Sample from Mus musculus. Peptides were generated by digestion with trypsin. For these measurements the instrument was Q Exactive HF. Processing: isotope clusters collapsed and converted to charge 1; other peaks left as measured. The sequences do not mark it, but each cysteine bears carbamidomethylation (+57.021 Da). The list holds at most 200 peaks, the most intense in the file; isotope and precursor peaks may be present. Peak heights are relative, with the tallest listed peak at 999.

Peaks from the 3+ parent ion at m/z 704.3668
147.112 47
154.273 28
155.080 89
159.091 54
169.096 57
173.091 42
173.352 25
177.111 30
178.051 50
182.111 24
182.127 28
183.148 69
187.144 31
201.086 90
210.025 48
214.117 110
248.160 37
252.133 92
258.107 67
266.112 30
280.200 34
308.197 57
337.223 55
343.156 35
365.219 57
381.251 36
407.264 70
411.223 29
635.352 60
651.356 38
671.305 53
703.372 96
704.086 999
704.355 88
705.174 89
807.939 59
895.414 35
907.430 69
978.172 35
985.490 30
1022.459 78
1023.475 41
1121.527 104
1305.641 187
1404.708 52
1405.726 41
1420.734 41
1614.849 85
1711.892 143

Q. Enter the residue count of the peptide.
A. 20 residues in total.

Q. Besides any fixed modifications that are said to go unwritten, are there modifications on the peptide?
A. None.

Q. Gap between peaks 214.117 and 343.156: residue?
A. The two peaks differ by 129.039; this matches glutamate (E), residue mass 129.043.

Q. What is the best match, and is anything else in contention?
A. AAAEGPPIVALVDHVMEYTK
How sure: almost certain, 99%
Could also be: n/a

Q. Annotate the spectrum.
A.
1305.641 → y11
1711.892 → y15
214.117 → b3
1121.527 → y9
252.133 → internal GPP
201.086 → internal AE
155.080 → internal GP
1614.849 → y14
1022.459 → y8
407.264 → internal PPIV
907.430 → y7
258.107 → internal AEG
365.219 → internal GPPI
308.197 → internal PPI
671.305 → y5
1404.708 → y12
147.112 → y1
173.091 → internal AE-CO
248.160 → y2
381.251 → internal PIVA
343.156 → b4
411.223 → y3

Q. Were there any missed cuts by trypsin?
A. Count: 0.

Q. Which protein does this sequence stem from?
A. Carnitine O-acetyltransferase (Crat, P47934), residues 344 to 363.

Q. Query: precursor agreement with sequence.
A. A theoretical m/z of 704.3662 puts the error at +0.8 ppm.

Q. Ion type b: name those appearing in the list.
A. b3 and b4.